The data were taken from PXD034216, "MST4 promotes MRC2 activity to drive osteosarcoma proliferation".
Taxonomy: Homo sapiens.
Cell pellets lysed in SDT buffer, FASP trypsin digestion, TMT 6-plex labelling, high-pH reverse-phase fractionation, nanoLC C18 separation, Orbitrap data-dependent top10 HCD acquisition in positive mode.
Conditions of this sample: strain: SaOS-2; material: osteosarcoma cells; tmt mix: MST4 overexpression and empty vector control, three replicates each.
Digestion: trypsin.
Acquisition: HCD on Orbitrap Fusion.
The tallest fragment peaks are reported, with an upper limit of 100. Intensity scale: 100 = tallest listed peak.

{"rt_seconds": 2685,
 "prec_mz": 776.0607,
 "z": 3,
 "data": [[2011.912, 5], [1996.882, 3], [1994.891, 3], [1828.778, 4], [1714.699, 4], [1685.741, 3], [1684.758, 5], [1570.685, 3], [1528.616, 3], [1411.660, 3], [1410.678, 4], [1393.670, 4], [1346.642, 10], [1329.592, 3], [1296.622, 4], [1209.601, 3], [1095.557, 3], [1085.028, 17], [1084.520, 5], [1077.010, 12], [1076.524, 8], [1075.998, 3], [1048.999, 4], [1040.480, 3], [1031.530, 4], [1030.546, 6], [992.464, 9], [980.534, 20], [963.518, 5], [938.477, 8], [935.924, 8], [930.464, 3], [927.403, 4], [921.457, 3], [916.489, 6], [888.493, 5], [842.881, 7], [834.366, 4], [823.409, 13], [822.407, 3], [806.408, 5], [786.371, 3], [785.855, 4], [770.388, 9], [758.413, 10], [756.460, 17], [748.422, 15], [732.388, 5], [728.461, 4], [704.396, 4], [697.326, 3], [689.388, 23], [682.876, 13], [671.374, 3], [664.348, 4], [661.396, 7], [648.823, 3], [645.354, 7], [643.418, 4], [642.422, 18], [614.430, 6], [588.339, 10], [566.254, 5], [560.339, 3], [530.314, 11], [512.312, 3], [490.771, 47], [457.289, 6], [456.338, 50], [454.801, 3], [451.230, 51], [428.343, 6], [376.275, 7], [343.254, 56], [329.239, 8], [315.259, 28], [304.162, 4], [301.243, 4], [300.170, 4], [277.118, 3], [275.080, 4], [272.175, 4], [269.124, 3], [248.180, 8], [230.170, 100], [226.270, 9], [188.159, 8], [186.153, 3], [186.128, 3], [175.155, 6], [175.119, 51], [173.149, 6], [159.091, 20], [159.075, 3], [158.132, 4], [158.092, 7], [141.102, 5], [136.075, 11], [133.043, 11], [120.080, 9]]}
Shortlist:
  [TMT6plex]-LLWNC[Carbamidomethyl]NSNDGK[TMT6plex]DFER, 0.99
PTMs: a TMT 6/10/11-plex tag on the N-terminus, carbamidomethylation on C5 and a TMT 6/10/11-plex tag on K11
Explained intensity: 68%
Bond coverage: 13 of 14
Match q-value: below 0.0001
Protein match: Ribosome-releasing factor 2, mitochondrial (GFM2, Q969S9)
Protein positions: 244-258
Organism: Homo sapiens
Neutral mass: 2325.160 Da
Stretches of unproven order: G10-K11
Ion assignments:
230.170 tag ion
343.254 b1
451.230 y3
175.119 y1
456.338 b2
490.771 y6(2+)
315.259 a1
980.534 y6
159.091 imm W
642.422 b3
756.460 b4
530.314 int. DGK[TMT6plex]
133.043 imm C(cam)
1346.642 b9
120.080 imm F
992.464 y14(2+)
770.388 p-NH3(3+)
1076.524 b14(2+)
938.477 b12(2+)
935.924 y13(2+)
842.881 y12(2+)
158.092 y1-NH3
614.430 a3
428.343 a2
916.489 b5
1030.546 b6
566.254 y4
963.518 y6-NH3
888.493 a5
1684.758 y12
1410.678 y10
785.855 y11(2+)
304.162 y2
728.461 a4
927.403 y13-NH3(2+)
1296.622 y9
300.170 int. LW
272.175 int. LW-CO
1393.670 y10-NH3
834.366 y12-NH3(2+)
275.080 int. NC[Carbamidomethyl]
1329.592 b9-NH3
648.823 y9(2+)
277.118 int. FE
697.326 y10-NH3(2+)
1095.557 y7
1570.685 y11
1209.601 y8